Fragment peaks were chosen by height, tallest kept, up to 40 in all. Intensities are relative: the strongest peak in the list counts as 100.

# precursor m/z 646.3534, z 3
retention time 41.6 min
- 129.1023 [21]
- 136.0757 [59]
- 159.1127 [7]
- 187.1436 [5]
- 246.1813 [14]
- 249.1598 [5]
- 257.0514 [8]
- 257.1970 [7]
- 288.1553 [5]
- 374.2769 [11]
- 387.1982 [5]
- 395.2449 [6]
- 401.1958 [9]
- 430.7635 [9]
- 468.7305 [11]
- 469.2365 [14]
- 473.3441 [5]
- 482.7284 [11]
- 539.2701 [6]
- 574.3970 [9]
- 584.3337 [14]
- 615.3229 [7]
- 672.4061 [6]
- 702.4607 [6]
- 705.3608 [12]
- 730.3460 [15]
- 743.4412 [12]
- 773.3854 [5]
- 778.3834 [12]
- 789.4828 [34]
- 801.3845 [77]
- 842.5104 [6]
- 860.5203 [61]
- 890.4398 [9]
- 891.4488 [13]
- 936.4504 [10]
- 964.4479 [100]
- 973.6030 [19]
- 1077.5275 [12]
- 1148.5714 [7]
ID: ADSRATAGAYIASQTVKKV
Assignment confidence: firm, 99%
Elemental formula: C83H141N25O28 | Explained intensity: 76% | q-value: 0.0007 | From protein: Proteasome subunit beta type-5 (PSMB5, P28074) | Organism: Homo sapiens | Observed mass: 1936.038 Da | Order not shown by the fragments: A1-D2, S3-G8, S13-Q14, K18-V19
Fragment matches: imm(Y) (136.08), y2 (246.18), internal-KK (257.20), y3 (374.28), y7++ (395.24), b9++ (401.20), y8++ (430.76), y4 (473.34), b10++ (482.73), b11++ (539.27), y5 (574.40), y17+++ (584.33), b8 (730.35), b16-H2O++ (773.39), y7 (789.48), b9 (801.38), y8-H2O (842.51), y8 (860.52), a10 (936.45), b10 (964.45), y9 (973.60), b11 (1077.53), b12 (1148.57)

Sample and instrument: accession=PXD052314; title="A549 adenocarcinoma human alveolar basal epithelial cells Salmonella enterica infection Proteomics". The study's record names Escherichia coli and Homo sapiens. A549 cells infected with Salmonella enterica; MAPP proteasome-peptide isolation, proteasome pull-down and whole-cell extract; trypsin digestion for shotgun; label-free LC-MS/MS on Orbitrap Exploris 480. Sample details: strain: A549; material: cells. These peptides were analyzed without prior protease digestion. Data were collected with HCD fragmentation on Orbitrap Exploris 480.